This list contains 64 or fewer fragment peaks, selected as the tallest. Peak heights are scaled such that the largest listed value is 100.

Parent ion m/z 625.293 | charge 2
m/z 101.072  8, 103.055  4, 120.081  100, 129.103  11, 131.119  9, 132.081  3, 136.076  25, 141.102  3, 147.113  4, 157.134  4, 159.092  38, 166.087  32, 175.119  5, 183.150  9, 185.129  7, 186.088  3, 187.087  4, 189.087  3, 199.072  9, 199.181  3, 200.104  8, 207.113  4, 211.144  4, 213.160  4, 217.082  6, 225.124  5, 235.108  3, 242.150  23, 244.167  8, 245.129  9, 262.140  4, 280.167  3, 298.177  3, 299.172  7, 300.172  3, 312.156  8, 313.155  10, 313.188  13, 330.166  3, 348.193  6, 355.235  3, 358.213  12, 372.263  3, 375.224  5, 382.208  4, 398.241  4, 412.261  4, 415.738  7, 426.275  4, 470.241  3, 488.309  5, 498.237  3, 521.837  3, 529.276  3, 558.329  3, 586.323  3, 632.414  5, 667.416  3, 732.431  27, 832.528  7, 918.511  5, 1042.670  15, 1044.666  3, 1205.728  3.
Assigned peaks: immonium F 120.08; y1 166.09; b3 242.15; b4 313.19; y2 313.16; AGA internal 200.10; b2 185.13; a2 157.13; b6-H2O 529.28
Shortlist:
1. LAGAFSSDTSFF | 90%
Chemical formula: C58H80N12O19 | Explained intensity: 36% | Protein match: Rab3 GTPase-activating protein catalytic subunit (Rab3gap1, Q80UJ7) | Taxon: Mus musculus | Precursor neutral mass: 1248.571 Da | Order not shown by the fragments: L1-A2, F5-S10

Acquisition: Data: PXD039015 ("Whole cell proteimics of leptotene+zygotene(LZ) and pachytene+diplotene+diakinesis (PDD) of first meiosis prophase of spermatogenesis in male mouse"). Origin (species): Mus musculus. The peptides result from digestion with trypsin. Fragmentation was carried out by HCD, with Q Exactive Plus as the instrument.